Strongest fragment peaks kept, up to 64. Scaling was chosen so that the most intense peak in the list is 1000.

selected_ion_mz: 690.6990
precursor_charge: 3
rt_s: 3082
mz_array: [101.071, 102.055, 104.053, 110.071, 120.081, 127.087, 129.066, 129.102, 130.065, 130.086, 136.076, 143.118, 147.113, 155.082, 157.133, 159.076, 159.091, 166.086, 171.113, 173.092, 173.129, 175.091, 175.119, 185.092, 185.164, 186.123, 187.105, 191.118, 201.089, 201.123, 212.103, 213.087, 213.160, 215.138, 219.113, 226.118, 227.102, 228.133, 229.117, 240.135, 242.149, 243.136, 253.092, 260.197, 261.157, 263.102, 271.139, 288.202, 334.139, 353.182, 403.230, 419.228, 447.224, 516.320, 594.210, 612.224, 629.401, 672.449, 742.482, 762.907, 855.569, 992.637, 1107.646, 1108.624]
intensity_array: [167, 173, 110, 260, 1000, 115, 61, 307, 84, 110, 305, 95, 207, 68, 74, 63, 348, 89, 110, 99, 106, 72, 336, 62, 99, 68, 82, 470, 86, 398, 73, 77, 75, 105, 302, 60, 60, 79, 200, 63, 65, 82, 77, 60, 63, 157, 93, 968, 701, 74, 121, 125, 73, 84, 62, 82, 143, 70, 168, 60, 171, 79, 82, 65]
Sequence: AFDIVSGGTDN[+0.9840]HLLLIDLR
Match probability: 95%
Formula: C92H148N24O30; Theoretical neutral mass: 2069.0793 Da; Precursor error: -2.0 ppm; Intensity explained: 59%; Cleavages seen: 12 of 18; Protein match: Serine hydroxymethyltransferase (PCOR1329_LOCUS23463, A0ABN9RSZ7); Position in protein: 360-378; Order not fixed by the main ion series: A1-F2, S6-D10, N11-H12
Annotated peaks: H immonium 110.07, F immonium 120.08, internal-GT 159.08, y1 175.12, internal-IV-CO 185.16, a2 191.12, internal-DI-CO 201.12, internal-IV 213.16, b2 219.11, internal-DI 229.12, internal-N[+0.9840]H 253.09, internal-FD 263.10, y2 288.20, b3 334.14, y3 403.23, a4 419.23, b4 447.22, y4 516.32, y5 629.40, y6 742.48, y14++ 762.91, y7 855.57, y9 1107.65

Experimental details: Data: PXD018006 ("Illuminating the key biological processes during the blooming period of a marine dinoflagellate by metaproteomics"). Source organism: Prorocentrum donghaiense. Digestion enzyme: trypsin. Instrument and fragmentation method: Q Exactive HF, HCD.